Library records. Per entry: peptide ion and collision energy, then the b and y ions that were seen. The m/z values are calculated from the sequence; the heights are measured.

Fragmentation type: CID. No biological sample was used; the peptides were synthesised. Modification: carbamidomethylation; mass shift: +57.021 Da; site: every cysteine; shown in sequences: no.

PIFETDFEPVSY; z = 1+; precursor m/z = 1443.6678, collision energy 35
465.23 2 y4
487.26 5 b4
588.30 6 b5
594.28 1 y5
703.33 23 b6
741.35 1 y6
850.40 15 b7
856.37 1 y7
957.42 2 y8
979.44 100 b8
1076.49 6 b9
1086.46 1 y9
1175.56 28 b10
1233.53 4 y10
1262.59 27 b11

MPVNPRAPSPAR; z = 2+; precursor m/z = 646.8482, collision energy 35
229.10 7 b2
246.16 2 y2
328.17 38 b3
343.21 17 y3
348.19 2 b6++
377.72 6 y7++
426.25 55 y8++
430.24 6 y4
432.23 5 b8++
442.21 29 b4
475.75 2 b9++
483.27 29 y9++
524.27 10 b10++
527.29 56 y5
539.26 11 b5
581.33 43 y11++
598.33 78 y6
695.37 48 b6
754.43 1 y7
766.40 24 b7
851.48 13 y8
863.46 4 b8
950.49 24 b9
965.53 11 y9
1047.54 30 b10
1064.60 2 y10
1118.58 100 b11
1161.65 2 y11

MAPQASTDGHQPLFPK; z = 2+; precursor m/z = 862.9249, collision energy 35
244.17 1 y2
300.14 1 b3
391.23 4 y3
428.20 1 b4
462.26 1 y8++
499.23 2 b5
504.32 1 y4
562.74 1 b11++
570.30 1 y10++
586.27 1 b6
601.37 18 y5
611.27 1 b12++
613.81 1 y11++
649.33 2 y12++
667.81 1 b13++
687.31 1 b7
713.36 1 y13++
729.43 3 y6
741.35 2 b14++
761.89 100 y14++
789.87 1 b15++
797.40 4 y15++
802.34 2 b8
866.49 1 y7
923.51 9 y8
996.42 5 b10
1038.54 5 y9
1124.48 16 b11
1139.58 5 y10
1221.53 1 b12
1226.62 10 y11
1297.65 7 y12
1334.62 6 b13
1425.71 1 y13
1481.68 21 b14
1522.76 1 y14
1578.74 1 b15
1593.80 1 y15

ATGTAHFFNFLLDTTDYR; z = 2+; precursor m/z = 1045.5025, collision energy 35
331.16 1 b4
338.18 48 y2
402.20 3 b5
453.21 2 y3
474.22 1 b9++
539.26 18 b6
554.26 9 y4
572.29 1 y9++
655.30 55 y5
660.84 3 b12++
686.33 37 b7
768.88 4 b14++
770.33 35 y6
776.38 2 y12++
833.39 33 b8
883.42 40 y7
930.95 4 y15++
947.44 26 b9
958.45 14 b17++
959.46 24 y16++
996.50 56 y8
1009.98 21 y17++
1094.51 22 b10
1143.57 40 y9
1207.59 33 b11
1257.61 62 y10
1320.67 24 b12
1404.68 100 y11
1435.70 61 b13
1536.75 4 b14
1551.75 90 y12
1752.82 71 b16
1759.84 12 y14
1915.89 5 b17